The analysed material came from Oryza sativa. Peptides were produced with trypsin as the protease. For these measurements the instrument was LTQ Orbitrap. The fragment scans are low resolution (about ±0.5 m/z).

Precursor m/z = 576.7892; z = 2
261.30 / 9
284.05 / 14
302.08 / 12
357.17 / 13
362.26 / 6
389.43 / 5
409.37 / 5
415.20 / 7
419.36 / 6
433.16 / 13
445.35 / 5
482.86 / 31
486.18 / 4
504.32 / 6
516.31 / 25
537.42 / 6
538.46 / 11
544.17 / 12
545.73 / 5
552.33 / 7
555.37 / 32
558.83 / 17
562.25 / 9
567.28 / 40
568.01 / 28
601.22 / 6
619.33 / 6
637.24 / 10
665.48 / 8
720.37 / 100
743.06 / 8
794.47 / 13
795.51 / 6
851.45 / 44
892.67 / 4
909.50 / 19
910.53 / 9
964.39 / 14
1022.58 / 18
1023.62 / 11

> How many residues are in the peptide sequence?
Residue count: 12.

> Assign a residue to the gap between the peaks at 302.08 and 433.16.
Subtraction gives 131.08, which matches the residue mass of methionine (M) (131.04).

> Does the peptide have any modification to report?
No, none.

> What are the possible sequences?
STLMFGPGTGGK, probability 99%

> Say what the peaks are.
261.30 y3+
284.05 b3-H2O+
302.08 b3+
362.26 y4+
415.20 b4-H2O+
419.36 y5+
433.16 b4+
482.86 y10++
516.31 y6+
552.33 a5+
562.25 b5-H2O+
568.01 p-H2O++
619.33 b6-H2O+
637.24 b6+
720.37 y8+
851.45 y9+
964.39 y10+

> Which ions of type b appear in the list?
b3, b4 and b6.

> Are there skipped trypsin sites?
Missed cleavages: none.

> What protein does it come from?
Os05g0531200 protein (Os05g0531200, Q6I5I2), residues 169 to 180.

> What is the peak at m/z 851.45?
m/z 851.45 is y9+: the last 9 residues (MFGPGTGGK), charge 1+.